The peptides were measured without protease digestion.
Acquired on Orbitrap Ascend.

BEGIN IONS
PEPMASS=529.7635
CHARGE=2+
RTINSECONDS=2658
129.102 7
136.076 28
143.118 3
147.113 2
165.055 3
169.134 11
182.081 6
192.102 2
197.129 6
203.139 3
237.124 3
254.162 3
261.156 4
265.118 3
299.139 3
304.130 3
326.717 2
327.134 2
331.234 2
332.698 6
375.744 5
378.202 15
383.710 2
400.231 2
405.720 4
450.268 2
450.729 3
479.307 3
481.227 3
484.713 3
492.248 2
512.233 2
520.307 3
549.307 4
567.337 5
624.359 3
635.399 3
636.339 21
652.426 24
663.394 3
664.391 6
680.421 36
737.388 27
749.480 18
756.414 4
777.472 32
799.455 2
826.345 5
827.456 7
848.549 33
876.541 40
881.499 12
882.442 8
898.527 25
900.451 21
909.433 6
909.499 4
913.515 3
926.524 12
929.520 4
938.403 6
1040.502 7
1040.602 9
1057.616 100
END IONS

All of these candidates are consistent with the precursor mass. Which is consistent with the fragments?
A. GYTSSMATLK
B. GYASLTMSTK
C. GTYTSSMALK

C, GTYTSSMALK. Matched b and y fragment ions: 2 for A, 2 for B and 7 for C.

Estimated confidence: very strong
Peak identities: imm(Y) at 136.076, y7 at 737.388, y8 at 900.451, y6 at 636.339, y8-H2O at 882.442, y1-H2O at 129.102, y5 at 549.307, b3-H2O at 304.130, y8^2 at 450.729, y1 at 147.113, y3 at 331.234, y9-H2O^2 at 492.248